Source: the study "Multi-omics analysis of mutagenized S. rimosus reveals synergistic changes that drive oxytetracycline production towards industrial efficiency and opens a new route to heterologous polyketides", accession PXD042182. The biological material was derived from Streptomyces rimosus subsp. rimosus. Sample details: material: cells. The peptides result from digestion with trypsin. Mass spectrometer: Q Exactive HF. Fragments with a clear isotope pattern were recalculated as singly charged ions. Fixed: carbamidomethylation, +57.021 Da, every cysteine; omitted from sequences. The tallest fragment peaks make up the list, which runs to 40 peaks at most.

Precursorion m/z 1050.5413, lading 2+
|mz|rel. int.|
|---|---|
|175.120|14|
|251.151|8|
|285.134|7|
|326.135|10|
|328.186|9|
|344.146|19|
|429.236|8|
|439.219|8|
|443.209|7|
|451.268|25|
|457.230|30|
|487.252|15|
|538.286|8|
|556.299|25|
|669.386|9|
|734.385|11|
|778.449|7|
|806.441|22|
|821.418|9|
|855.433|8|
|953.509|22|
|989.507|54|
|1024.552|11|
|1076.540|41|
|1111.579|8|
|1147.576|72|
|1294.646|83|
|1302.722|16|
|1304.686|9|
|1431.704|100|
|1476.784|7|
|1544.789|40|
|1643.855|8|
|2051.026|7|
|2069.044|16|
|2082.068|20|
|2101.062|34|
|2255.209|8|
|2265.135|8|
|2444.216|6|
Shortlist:
1. EVDLVLHFASPASPADYLR | confident
Calculated mass: 2099.0688 Da | Precursor mass error: -0.3 ppm | Matched intensity: 81% | Backbone bonds with an ion: 12 of 18 | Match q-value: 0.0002 | Protein match: dTDP-glucose 4,6-dehydratase (strE2, A0ABY3YWX4) | Position in protein: 75-93 | Organism: Streptomyces rimosus | Measured neutral mass: 2099.068 Da
What each peak is: 175.120 -> y1+, 451.268 -> y3+, 734.385 -> y6+, 821.418 -> y7+, 989.507 -> y9+, 1076.540 -> y10+, 1147.576 -> y11+, 1294.646 -> y12+, 1431.704 -> y13+, 1544.789 -> y14+, 1643.855 -> y15+, 344.146 -> b3+, 457.230 -> b4+, 556.299 -> b5+, 669.386 -> b6+, 806.441 -> b7+, 953.509 -> b8+, 1024.552 -> b9+, 1111.579 -> b10+, 326.135 -> b3-H2O+, 439.219 -> b4-H2O+, 538.286 -> b5-H2O+, 429.236 -> a4+, 778.449 -> a7+, 251.151 -> internal-LH, 285.134 -> internal-HF, 328.186 -> internal-VDL